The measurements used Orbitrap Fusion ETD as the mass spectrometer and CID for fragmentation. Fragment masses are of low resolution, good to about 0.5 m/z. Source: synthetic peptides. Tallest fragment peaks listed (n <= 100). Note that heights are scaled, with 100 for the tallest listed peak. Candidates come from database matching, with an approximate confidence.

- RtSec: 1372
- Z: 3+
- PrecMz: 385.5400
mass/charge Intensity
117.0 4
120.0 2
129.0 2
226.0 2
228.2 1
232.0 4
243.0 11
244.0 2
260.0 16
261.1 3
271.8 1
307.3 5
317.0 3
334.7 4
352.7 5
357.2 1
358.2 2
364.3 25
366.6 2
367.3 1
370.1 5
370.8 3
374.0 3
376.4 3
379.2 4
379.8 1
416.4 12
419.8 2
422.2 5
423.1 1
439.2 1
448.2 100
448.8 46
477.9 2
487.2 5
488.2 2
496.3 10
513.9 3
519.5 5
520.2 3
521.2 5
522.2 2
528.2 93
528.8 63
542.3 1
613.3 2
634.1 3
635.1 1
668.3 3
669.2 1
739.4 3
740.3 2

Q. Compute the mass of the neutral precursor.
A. (m/z − 1.00728) × 3 = 1153.598 Da.

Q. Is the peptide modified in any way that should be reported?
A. Reportable modification: yes; carbamidomethylation on C2 and oxidation on M8.

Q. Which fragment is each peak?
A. 422.2 (y3), 521.2 (y4), 668.3 (y5), 334.7 (y5++), 739.4 (y6), 370.1 (y6++), 419.8 (y7++), 448.2 (y8++), 528.2 (y9++), 260.0 (b2), 317.0 (b3), 487.2 (b5), 634.1 (b6), 243.0 (b2-NH3), 232.0 (a2), 423.1 (y3 13C), 488.2 (b5 13C), 522.2 (y4 13C), 635.1 (b6 13C), 669.2 (y5 13C), 740.3 (y6 13C)

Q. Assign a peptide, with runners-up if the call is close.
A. VC(+57.02)GVAFVM(+15.99)KK
Assignment confidence: confident

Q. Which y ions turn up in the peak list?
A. y3, y4, y5, y6, y7, y8 and y9.